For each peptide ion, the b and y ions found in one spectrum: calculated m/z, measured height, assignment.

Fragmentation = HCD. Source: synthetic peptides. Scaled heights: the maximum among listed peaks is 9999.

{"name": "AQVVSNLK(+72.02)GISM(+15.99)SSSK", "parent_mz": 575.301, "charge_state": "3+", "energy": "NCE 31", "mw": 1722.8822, "mz": [147.113, 161.092, 200.103, 234.145, 299.171, 321.177, 398.240, 406.695, 408.209, 456.761, 485.272, 506.753, 555.244, 599.315, 620.316, 642.276, 712.399, 755.360, 812.382, 912.515, 1012.498, 1239.625], "rel": [3230, 183, 9140, 839, 4301, 644, 1078, 323, 1518, 786, 1354, 1327, 694, 981, 441, 6703, 2019, 1534, 9999, 156, 2461, 55], "annotation": ["y1+", "y3++", "b2+", "y2+", "b3+", "y3+", "b4+", "y8++", "y4+", "b8++", "b5+", "y9++", "y5+", "b6+", "y11++", "y6+", "b7+", "y7+", "y8+", "b8+", "y9+", "y11+"]}

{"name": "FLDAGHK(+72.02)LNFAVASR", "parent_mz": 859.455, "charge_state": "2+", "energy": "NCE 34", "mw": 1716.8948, "mz": [175.119, 261.160, 262.151, 333.188, 376.187, 432.257, 447.224, 503.294, 504.245, 534.777, 607.836, 636.346, 641.304, 650.362, 671.865, 729.378, 764.405, 785.920, 841.420, 877.489, 954.504, 1068.547, 1077.605, 1214.664, 1271.686, 1286.653, 1342.723, 1385.721, 1457.750], "rel": [3169, 1267, 1053, 2820, 2505, 1290, 182, 1750, 141, 146, 3108, 942, 1886, 1782, 2015, 1741, 4753, 704, 2023, 9999, 726, 589, 9164, 1969, 3711, 425, 1372, 260, 2192], "annotation": ["y1+", "b2+", "y2+", "y3+", "b3+", "y4+", "b4+", "y5+", "b5+", "b9++", "y10++", "y11++", "b6+", "y6+", "y12++", "y13++", "y7+", "y14++", "b7+", "y8+", "b8+", "b9+", "y9+", "y10+", "y11+", "b11+", "y12+", "b12+", "y13+"]}

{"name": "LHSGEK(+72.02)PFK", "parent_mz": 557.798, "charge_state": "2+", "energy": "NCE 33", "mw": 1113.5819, "mz": [147.113, 251.150, 294.181, 338.182, 362.685, 391.234, 395.204, 411.211, 501.256, 524.246, 591.350, 720.393, 724.362, 777.414, 821.415, 864.446, 968.484, 1001.505], "rel": [1351, 8451, 902, 823, 236, 6049, 57, 129, 6000, 316, 1472, 199, 1070, 1980, 155, 9999, 170, 435], "annotation": ["y1+", "b2+", "y2+", "b3+", "b6++", "y3+", "b4+", "b7++", "y8++", "b5+", "y4+", "y5+", "b6+", "y6+", "b7+", "y7+", "b8+", "y8+"]}

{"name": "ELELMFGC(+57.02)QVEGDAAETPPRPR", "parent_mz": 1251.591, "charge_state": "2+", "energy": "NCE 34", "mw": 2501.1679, "mz": [175.119, 243.134, 272.172, 372.177, 622.378, 994.543, 1166.591], "rel": [9999, 5219, 3921, 6869, 4304, 7538, 2778], "annotation": ["y1+", "b2+", "y2+", "b3+", "y5+", "y9+", "y11+"]}

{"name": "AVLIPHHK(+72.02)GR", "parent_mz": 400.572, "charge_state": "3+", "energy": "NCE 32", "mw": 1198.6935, "mz": [171.113, 175.119, 284.197, 285.161, 353.691, 402.217, 432.257, 458.759, 515.301, 564.835, 569.315, 706.374, 803.427, 916.511], "rel": [4855, 3195, 364, 412, 2184, 9999, 626, 630, 2798, 362, 3017, 487, 2335, 109], "annotation": ["b2+", "y1+", "b3+", "y4++", "y5++", "y6++", "y3+", "y7++", "y8++", "y9++", "y4+", "y5+", "y6+", "y7+"]}

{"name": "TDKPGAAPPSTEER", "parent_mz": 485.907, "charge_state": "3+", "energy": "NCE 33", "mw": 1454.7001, "mz": [175.119, 304.162, 359.672, 408.198, 534.252, 570.288, 620.320, 621.284, 641.325, 718.337, 815.389], "rel": [3332, 2237, 1821, 3872, 715, 746, 2381, 2900, 4301, 9999, 954], "annotation": ["y1+", "y2+", "y6++", "y7++", "y4+", "b6+", "y12++", "y5+", "b7+", "y6+", "y7+"]}

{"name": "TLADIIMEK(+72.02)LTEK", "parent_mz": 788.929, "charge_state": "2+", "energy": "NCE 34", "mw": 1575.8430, "mz": [147.113, 215.139, 276.155, 286.176, 377.203, 401.203, 490.287, 514.287, 544.289, 627.371, 690.403, 819.446, 950.486, 1063.570, 1087.570, 1176.654, 1291.681, 1362.719], "rel": [964, 9999, 668, 1689, 3159, 6323, 2568, 1514, 305, 380, 3281, 3659, 7792, 9618, 285, 2301, 3081, 5180], "annotation": ["y1+", "b2+", "y2+", "b3+", "y3+", "b4+", "y4+", "b5+", "b9++", "b6+", "y5+", "y6+", "y7+", "y8+", "b9+", "y9+", "y10+", "y11+"]}

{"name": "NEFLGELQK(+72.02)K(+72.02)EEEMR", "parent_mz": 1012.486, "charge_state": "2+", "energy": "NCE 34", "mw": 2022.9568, "mz": [175.119, 244.093, 306.159, 391.161, 435.202, 504.245, 561.267, 564.245, 611.293, 690.309, 693.287, 803.393, 893.403, 1093.519, 1221.578, 1334.662, 1463.705, 1520.726, 1633.810, 1780.879], "rel": [1450, 6977, 2182, 8178, 1223, 419, 244, 1489, 147, 353, 2464, 381, 4126, 4716, 4763, 4655, 1727, 9999, 3029, 661], "annotation": ["y1+", "b2+", "y2+", "b3+", "y3+", "b4+", "b5+", "y4+", "y8++", "b6+", "y5+", "b7+", "y6+", "y7+", "y8+", "y9+", "y10+", "y11+", "y12+", "y13+"]}

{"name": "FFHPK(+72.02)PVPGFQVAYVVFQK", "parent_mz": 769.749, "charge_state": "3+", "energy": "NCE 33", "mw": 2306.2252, "mz": [147.113, 275.171, 365.190, 413.716, 422.240, 432.203, 463.250, 521.308, 540.287, 620.377, 677.851, 729.372, 762.904, 783.440, 826.425, 854.477, 925.493, 953.545, 1079.567, 1080.586, 1081.604, 1226.636, 1354.694, 1382.747], "rel": [1257, 1925, 698, 698, 3977, 2068, 537, 2485, 779, 2209, 728, 3696, 574, 3708, 518, 6020, 9999, 3896, 4235, 2135, 1302, 3051, 1432, 604], "annotation": ["y1+", "y2+", "b5++", "b6++", "y3+", "b3+", "b7++", "y4+", "b9++", "y5+", "b11++", "b5+", "b13++", "y6+", "b6+", "y7+", "b7+", "y8+", "b9+", "y18++", "y9+", "b10+", "b11+", "y12+"]}

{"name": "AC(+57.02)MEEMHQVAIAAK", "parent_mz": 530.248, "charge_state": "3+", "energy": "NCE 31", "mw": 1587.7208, "mz": [145.097, 147.113, 218.150, 232.075, 289.187, 350.721, 363.116, 402.271, 419.251, 473.308, 484.771, 492.158, 509.183, 549.292, 558.717, 572.377, 613.814, 650.778, 679.334, 686.296, 700.435, 759.349, 837.494, 968.535, 1017.359, 1097.577, 1116.427, 1187.464, 1226.620, 1371.585], "rel": [93, 5429, 2998, 7558, 3244, 61, 316, 991, 1881, 1606, 1390, 25, 97, 1594, 338, 962, 2903, 18, 9999, 197, 1692, 891, 1711, 277, 34, 648, 122, 155, 407, 112], "annotation": ["y3++", "y1+", "y2+", "b2+", "y3+", "y7++", "b3+", "y4+", "y8++", "y5+", "y9++", "b4+", "b8++", "y10++", "b9++", "y6+", "y11++", "b11++", "y12++", "b12++", "y7+", "y13++", "y8+", "y9+", "b8+", "y10+", "b9+", "b10+", "y11+", "b12+"]}

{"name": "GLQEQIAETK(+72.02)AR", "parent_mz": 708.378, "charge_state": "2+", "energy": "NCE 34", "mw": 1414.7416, "mz": [171.113, 175.119, 299.171, 547.320, 676.362, 740.394, 747.400, 860.484, 988.542, 1117.585], "rel": [1881, 9999, 2120, 2008, 2276, 900, 9125, 4797, 3147, 4143], "annotation": ["b2+", "y1+", "b3+", "y4+", "y5+", "b7+", "y6+", "y7+", "y8+", "y9+"]}

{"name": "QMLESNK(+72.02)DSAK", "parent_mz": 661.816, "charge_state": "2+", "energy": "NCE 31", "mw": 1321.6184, "mz": [147.113, 218.150, 260.106, 305.182, 367.688, 373.190, 420.209, 475.725, 532.267, 620.325, 734.368, 821.400, 950.443, 1063.527, 1194.567], "rel": [9999, 1587, 1930, 2123, 39, 1559, 2240, 579, 1573, 1549, 847, 8407, 6015, 5751, 539], "annotation": ["y1+", "y2+", "b2+", "y3+", "y6++", "b3+", "y4+", "y8++", "y9++", "y5+", "y6+", "y7+", "y8+", "y9+", "y10+"]}